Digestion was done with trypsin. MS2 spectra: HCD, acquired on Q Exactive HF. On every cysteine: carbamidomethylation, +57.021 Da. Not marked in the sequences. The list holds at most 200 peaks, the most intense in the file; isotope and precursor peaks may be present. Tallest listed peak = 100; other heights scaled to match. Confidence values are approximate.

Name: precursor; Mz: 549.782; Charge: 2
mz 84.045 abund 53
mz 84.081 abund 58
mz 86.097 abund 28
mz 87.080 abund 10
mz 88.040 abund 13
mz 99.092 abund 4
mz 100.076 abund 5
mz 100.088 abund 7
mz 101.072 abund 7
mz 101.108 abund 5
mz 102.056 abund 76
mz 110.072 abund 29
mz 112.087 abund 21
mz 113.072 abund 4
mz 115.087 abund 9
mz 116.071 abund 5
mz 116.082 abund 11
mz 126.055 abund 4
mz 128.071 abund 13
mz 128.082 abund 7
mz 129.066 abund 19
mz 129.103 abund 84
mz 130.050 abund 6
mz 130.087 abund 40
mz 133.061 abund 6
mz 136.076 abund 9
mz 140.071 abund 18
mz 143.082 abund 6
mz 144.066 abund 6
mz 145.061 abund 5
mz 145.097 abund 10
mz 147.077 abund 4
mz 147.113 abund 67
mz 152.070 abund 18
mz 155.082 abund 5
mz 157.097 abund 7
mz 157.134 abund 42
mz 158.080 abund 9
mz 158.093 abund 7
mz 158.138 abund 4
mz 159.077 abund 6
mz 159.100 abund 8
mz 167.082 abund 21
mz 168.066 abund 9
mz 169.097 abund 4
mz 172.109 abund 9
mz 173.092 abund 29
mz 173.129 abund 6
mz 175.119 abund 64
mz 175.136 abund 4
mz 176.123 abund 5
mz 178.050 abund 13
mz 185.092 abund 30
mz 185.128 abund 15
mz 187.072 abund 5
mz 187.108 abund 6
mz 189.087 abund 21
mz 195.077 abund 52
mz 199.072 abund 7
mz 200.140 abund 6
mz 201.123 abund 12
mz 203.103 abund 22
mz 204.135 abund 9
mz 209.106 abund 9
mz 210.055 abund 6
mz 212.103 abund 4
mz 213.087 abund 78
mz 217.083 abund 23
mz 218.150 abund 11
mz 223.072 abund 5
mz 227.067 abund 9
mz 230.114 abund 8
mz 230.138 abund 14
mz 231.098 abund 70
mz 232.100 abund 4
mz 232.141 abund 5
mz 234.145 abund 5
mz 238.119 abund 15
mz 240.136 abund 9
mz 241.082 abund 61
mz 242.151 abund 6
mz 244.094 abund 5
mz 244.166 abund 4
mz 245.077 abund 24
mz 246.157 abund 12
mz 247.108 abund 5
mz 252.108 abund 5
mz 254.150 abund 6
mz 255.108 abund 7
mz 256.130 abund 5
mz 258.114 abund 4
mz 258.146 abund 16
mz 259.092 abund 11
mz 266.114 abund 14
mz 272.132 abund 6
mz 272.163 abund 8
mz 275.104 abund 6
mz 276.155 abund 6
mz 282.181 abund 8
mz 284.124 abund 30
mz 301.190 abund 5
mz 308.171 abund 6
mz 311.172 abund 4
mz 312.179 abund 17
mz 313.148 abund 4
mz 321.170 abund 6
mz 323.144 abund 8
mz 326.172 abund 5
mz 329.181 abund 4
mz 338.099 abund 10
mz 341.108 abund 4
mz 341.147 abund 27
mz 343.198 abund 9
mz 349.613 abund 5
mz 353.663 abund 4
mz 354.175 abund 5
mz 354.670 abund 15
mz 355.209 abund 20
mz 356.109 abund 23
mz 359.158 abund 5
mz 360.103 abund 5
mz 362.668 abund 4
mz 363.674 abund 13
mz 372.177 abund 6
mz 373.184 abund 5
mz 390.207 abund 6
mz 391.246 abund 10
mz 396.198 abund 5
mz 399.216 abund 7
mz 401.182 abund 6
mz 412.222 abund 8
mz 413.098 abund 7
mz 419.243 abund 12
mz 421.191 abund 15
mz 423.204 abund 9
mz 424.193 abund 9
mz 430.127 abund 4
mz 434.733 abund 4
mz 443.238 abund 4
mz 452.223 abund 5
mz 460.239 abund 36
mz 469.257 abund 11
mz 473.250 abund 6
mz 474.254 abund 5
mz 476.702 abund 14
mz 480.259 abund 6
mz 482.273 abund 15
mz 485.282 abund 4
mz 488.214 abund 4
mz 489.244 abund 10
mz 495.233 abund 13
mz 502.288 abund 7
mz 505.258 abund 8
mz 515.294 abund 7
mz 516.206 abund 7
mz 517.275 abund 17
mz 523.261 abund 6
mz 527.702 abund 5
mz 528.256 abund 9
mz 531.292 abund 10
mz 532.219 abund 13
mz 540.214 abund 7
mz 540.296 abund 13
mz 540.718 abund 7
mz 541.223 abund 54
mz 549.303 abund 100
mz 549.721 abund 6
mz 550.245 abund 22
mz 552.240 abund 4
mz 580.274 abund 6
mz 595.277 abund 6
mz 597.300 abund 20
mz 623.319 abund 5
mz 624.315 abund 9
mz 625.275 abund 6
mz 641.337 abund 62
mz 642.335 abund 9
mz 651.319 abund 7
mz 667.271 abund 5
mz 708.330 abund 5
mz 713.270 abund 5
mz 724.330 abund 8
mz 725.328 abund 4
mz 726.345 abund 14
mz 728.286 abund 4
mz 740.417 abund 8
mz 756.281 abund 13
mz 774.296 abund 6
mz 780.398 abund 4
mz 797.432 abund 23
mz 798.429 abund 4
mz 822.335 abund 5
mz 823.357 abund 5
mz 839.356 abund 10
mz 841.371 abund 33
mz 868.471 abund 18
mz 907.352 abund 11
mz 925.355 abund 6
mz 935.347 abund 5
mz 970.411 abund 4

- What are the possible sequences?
  ETAGVTANHAK
Confidence in the match: high

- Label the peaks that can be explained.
  84.045 E-H2O immonium, 84.081 K-NH3 immonium, 101.108 K immonium, 102.056 a1, 110.072 H immonium, 129.103 y1-H2O, 130.087 y1-NH3, 147.113 y1, 200.140 y2-H2O, 201.123 y2-NH3, 203.103 a2, 212.103 internal-TAG-H2O, 213.087 b2-H2O, 218.150 y2, 230.114 internal-TAG, 231.098 b2, 232.100 b2 13C, 240.136 internal-GVT-H2O, 254.150 internal-VTA-H2O, 258.146 internal-GVT, 272.163 internal-VTA, 284.124 b3-H2O, 321.170 y6++, 329.181 internal-TAGV, 341.147 b4-H2O, 355.209 y3, 359.158 b4, 390.207 y8-H2O++, 399.216 y8++, 424.193 internal-TANH, 434.733 y9++, 452.223 y4-NH3, 469.257 y4, 523.261 y5-NH3, 540.296 y5, 623.319 y6-H2O, 624.315 y6-NH3, 641.337 y6, 642.335 y6 13C, 726.345 b8-H2O, 740.417 y7, 780.398 y8-NH3, 797.432 y8, 798.429 y8 13C, 868.471 y9

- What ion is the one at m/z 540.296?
  The peak at m/z 540.296 is the ion y5, which here means the last 5 residues (ANHAK), charge 1+.

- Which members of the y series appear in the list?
  y1, y2, y3, y4, y5, y6, y7, y8 and y9.

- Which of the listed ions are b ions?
  b2 and b4.

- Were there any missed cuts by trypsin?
  None were missed.